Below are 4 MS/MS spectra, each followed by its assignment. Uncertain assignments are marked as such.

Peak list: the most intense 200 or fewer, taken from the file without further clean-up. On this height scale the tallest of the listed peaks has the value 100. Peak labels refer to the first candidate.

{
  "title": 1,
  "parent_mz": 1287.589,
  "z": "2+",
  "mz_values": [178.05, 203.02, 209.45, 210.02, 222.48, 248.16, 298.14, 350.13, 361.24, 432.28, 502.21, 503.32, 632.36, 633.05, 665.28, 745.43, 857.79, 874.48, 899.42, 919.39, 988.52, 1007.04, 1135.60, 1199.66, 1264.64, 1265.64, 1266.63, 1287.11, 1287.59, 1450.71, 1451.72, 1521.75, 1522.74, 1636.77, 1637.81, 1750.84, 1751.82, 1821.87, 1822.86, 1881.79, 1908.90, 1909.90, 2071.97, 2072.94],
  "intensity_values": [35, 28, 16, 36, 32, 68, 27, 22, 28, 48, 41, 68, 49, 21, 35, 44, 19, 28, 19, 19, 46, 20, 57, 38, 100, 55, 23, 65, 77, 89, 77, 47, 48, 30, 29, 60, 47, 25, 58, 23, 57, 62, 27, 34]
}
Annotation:
| m/z | ion |
|---|---|
| 248.16 | y_2 |
| 298.14 | b_3-H2O |
| 350.13 | internal GEY |
| 361.24 | y_3 |
| 432.28 | y_4 |
| 502.21 | b_5 |
| 503.32 | y_5 |
| 632.36 | y_6 |
| 665.28 | b_6 |
| 745.43 | y_7 |
| 874.48 | y_8 |
| 919.39 | b_9-H2O |
| 988.52 | y_9 |
| 1135.60 | y_10 |
| 1264.64 | y_11 |
| 1265.64 | y_11 iso1 |
| 1450.71 | y_12 |
| 1451.72 | y_12 iso1 |
| 1521.75 | y_13 |
| 1636.77 | y_14 |
| 1750.84 | y_15 |
| 1821.87 | y_16 |
| 1822.86 | y_16 iso1 |
| 1908.90 | y_17 |
| 1909.90 | y_17 iso1 |
| 2071.97 | y_18 |
Peptide: DSIGEYSANDAWEFNELEAAITK via the M+1 peak, 0.99
Share of listed intensity explained: 67%
Backbone bonds with an ion: 17 of 22
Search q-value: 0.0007
Residues whose order the peaks leave open: D1-E5, T22-K23

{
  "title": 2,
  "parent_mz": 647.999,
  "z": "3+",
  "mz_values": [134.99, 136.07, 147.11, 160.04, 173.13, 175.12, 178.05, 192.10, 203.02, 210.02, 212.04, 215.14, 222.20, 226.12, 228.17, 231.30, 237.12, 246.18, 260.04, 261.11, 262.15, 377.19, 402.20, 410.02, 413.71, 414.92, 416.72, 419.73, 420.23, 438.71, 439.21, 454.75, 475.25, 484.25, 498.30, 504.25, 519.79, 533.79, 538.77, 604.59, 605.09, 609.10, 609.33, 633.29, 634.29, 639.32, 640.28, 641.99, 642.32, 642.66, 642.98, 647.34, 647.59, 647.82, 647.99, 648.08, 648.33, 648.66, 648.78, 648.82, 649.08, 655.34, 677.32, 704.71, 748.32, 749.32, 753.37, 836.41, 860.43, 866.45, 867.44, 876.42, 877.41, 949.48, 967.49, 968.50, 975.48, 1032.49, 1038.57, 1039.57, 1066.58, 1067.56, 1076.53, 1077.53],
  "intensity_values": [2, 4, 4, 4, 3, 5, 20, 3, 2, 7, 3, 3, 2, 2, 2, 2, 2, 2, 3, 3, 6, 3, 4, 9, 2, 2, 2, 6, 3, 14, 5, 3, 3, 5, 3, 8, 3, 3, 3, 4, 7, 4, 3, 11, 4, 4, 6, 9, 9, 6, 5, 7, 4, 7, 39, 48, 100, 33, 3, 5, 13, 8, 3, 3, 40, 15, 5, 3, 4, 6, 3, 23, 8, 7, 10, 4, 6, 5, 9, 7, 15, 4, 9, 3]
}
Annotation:
| m/z | ion |
|---|---|
| 175.12 | y_1 |
| 215.14 | internal IT |
| 228.17 | internal VK |
| 262.15 | y_2 |
| 377.19 | b_6²⁺ |
| 438.71 | y_7²⁺ |
| 439.21 | y_7²⁺ iso1 |
| 475.25 | b_8-H2O²⁺ |
| 484.25 | b_8²⁺ |
| 498.30 | internal RDII |
| 504.25 | y_4 |
| 533.79 | b_9²⁺ |
| 538.77 | y_9²⁺ |
| 633.29 | y_5 |
| 640.28 | b_5 |
| 641.99 | precursor-H2O³⁺ |
| 642.32 | precursor-H2O³⁺ iso1 |
| 642.66 | precursor-H2O³⁺ iso2 |
| 647.99 | precursor³⁺ |
| 655.34 | b_11²⁺ |
| 748.32 | y_6 |
| 749.32 | y_6 iso1 |
| 753.37 | b_6 |
| 866.45 | b_7 |
| 867.44 | b_7 iso1 |
| 876.42 | y_7 |
| 949.48 | b_8-H2O |
| 967.49 | b_8 |
| 968.50 | b_8 iso1 |
| 975.48 | y_8 |
| 1038.57 | a_9 |
| 1039.57 | a_9 iso1 |
| 1066.58 | b_9 |
| 1076.53 | y_9 |
| 1077.53 | y_9 iso1 |
Peptide: C(pyrocam)KPRDIITVKDEQNSR, 0.70 / anything else, 0.30

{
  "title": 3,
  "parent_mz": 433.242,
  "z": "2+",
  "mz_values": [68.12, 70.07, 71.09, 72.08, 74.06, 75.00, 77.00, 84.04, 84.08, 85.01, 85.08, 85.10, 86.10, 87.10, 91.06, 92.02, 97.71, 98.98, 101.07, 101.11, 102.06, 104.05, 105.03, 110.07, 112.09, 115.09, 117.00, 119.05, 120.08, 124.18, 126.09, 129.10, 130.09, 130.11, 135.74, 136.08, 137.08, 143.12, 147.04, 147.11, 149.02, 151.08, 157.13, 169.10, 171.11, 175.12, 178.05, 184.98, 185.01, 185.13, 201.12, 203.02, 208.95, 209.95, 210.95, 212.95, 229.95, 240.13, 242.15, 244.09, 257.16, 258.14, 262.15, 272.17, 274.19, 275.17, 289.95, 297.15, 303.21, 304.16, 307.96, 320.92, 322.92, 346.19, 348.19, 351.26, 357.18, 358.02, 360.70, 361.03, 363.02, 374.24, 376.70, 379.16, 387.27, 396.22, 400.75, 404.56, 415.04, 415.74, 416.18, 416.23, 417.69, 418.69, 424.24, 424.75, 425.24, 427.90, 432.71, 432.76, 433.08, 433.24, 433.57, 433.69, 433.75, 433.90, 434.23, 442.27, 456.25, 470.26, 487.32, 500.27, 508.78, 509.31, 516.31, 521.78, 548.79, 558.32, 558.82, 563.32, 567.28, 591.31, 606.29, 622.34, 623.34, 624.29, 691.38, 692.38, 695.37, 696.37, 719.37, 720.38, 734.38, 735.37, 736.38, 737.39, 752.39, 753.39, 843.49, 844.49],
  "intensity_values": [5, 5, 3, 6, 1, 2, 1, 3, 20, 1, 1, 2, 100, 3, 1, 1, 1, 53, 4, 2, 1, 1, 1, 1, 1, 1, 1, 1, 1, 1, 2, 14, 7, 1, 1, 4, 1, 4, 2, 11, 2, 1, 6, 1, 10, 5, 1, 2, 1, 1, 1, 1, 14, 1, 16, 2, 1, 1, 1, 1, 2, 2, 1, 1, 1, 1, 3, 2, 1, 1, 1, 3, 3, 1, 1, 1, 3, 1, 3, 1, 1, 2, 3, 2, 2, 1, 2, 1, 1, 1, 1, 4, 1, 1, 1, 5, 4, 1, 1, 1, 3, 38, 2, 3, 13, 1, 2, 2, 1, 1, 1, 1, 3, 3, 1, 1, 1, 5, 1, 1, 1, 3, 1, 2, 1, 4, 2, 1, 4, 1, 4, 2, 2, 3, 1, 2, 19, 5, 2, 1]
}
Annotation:
| m/z | ion |
|---|---|
| 72.08 | imm(V) |
| 84.04 | imm(Q-NH3) |
| 84.08 | imm(K-NH3) |
| 85.08 | imm(K-NH3) iso1 |
| 86.10 | imm(L/I) |
| 87.10 | imm(L/I) iso1 |
| 101.07 | imm(Q) |
| 101.11 | imm(K) |
| 129.10 | y_1-H2O |
| 130.09 | y_1-NH3 |
| 130.11 | y_1-H2O iso1 |
| 143.12 | a_2 |
| 147.11 | y_1 |
| 171.11 | b_2 |
| 242.15 | b_3 |
| 257.16 | y_2-H2O |
| 258.14 | y_2-NH3 |
| 275.17 | y_2 |
| 304.16 | y_5-NH3²⁺ |
| 348.19 | y_6²⁺ |
| 374.24 | y_3 |
| 376.70 | y_7²⁺ |
| 379.16 | b_4 |
| 424.24 | precursor-H2O²⁺ |
| 433.24 | precursor²⁺ |
| 487.32 | y_4 |
| 563.32 | a_6 |
| 591.31 | b_6 |
| 691.38 | a_7 |
| 692.38 | a_7 iso1 |
| 695.37 | y_6 |
| 696.37 | y_6 iso1 |
| 719.37 | b_7 |
| 734.38 | y_7-H2O |
| 735.37 | y_7-NH3 |
| 752.39 | y_7 |
| 753.39 | y_7 iso1 |
Peptide: LGADIVQK, carrying a sodium ion in place of a proton (+21.982 Da) at an undetermined site, 0.90

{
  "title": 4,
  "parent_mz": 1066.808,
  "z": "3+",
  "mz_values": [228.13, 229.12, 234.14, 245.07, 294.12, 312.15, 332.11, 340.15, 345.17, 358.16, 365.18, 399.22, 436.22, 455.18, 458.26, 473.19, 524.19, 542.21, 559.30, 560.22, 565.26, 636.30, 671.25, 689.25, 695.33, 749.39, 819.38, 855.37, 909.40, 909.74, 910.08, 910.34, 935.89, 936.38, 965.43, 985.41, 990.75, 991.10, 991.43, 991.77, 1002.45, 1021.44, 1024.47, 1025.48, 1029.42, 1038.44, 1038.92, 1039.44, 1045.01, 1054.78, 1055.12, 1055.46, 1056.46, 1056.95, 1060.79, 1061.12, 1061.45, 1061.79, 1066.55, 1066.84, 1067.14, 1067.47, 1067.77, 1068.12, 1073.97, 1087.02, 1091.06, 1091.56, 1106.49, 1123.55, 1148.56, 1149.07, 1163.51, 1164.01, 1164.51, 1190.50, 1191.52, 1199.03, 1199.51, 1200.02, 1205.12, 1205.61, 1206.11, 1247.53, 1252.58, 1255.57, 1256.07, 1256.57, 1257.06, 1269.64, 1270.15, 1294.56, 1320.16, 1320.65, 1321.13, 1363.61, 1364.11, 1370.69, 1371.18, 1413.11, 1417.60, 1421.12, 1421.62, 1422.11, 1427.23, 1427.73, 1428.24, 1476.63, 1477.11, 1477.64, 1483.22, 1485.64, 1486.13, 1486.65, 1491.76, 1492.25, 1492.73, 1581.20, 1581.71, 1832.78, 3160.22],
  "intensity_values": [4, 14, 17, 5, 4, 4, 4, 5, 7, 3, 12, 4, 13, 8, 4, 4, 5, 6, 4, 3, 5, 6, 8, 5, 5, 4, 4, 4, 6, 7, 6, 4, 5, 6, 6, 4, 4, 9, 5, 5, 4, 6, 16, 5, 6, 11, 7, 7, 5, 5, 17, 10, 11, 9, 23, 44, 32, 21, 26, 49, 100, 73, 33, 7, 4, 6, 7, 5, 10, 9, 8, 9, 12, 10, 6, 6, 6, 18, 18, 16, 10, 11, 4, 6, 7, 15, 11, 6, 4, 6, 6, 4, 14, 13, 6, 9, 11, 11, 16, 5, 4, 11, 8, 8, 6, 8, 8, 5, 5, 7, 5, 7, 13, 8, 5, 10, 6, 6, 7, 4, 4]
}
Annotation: -
Peptide: no confident match

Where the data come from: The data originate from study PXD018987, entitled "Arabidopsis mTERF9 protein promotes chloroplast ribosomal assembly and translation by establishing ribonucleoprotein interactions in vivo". Derived from Arabidopsis thaliana. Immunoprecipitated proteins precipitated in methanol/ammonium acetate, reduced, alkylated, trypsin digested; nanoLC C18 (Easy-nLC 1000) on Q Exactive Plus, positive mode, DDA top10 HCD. The digest was prepared with trypsin.